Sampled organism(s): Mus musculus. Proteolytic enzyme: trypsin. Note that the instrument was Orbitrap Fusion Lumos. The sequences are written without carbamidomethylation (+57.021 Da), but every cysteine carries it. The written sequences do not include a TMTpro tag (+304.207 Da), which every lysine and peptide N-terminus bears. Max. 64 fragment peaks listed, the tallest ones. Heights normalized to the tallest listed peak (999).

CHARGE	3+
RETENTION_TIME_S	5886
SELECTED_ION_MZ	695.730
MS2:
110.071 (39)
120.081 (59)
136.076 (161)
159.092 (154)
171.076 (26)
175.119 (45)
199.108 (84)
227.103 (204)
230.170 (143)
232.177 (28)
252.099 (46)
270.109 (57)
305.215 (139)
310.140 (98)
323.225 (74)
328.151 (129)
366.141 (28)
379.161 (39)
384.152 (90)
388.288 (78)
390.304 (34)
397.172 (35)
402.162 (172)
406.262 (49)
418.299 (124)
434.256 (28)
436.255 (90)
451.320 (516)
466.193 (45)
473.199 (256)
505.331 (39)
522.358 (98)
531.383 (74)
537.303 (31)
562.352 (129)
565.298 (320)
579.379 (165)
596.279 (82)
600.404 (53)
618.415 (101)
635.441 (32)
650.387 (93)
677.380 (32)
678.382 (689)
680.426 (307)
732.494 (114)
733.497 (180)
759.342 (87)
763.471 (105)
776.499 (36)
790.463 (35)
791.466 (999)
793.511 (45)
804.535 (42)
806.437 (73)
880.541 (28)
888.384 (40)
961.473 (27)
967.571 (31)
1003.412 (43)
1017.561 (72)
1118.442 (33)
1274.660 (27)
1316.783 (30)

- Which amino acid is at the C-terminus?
  Lysine, written K.

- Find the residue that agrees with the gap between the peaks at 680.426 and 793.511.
  Here the gap is 113.085, a match for leucine or isoleucine (L/I) with its residue mass of 113.084.

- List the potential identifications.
  1. MELLPETSSLTQK, 0.99

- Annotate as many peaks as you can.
  b4 791.466
b3 678.382
y1 451.320
b2 565.298
y3 680.426
int PE 227.103
y2 579.379
intact tag 305.215
int PET 328.151
y2-NH3 562.352
a4 763.471
int PET-H2O 310.140
a3 650.387
b1 436.255
int PE-CO 199.108
b6 1017.561
y4 793.511
y6 967.571
a2 537.303
y5 880.541
b9-H2O 1274.660

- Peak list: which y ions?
  y1, y2, y3, y4, y5 and y6.